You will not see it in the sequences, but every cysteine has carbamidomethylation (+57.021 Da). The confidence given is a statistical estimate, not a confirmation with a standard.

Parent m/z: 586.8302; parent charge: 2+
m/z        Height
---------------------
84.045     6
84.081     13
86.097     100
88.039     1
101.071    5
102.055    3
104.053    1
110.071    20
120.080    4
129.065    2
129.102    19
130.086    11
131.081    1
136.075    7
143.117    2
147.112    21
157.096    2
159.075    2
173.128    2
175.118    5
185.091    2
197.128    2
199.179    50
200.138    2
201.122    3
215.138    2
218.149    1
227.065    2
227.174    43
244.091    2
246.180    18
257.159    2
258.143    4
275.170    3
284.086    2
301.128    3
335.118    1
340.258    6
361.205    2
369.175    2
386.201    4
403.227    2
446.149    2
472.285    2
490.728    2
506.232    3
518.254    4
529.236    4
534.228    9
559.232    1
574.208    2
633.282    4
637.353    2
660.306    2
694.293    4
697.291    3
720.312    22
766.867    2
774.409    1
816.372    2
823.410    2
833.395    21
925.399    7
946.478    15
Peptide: LLILSDDQQK [near certain]
Calculated mass: 1171.6449 Da | Cleavages seen: 8 of 9 | Observed mass: 1171.646 Da
Identified fragments: y1+ +K (147.112) | y2+ +Q (275.170) | y3+ +Q (403.227) | y4+ +D (518.254) | y5+ +D (633.282) | y6+ +S (720.312) | y7+ +L (833.395) | y8+ +I (946.478) | b2+ +LL (227.174) | b3+ +I (340.258) | y1-H2O+ (129.102) | y1-NH3+ (130.086) | y2-H2O+ (257.159) | y2-NH3+ (258.143) | y3-NH3+ (386.201) | y7-NH3+ (816.372) | a2+ (199.179) | internal-LS-CO (173.128) | internal-LS (201.122) | internal-DQ (244.091) | internal-SDDQ (446.149) | Q-NH3 immonium (84.045) | K-NH3 immonium (84.081) | L/I immonium (86.097) | D immonium (88.039) | Q immonium (101.071)

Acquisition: The sample originates from Sparus aurata. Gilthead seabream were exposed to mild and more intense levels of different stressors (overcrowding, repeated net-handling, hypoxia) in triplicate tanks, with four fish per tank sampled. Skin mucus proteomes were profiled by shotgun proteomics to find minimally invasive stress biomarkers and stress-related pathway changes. Experimental condition: material: skin mucus; treatment: repeated net-handling. Proteins were digested with trypsin. Note that the instrument was Q Exactive.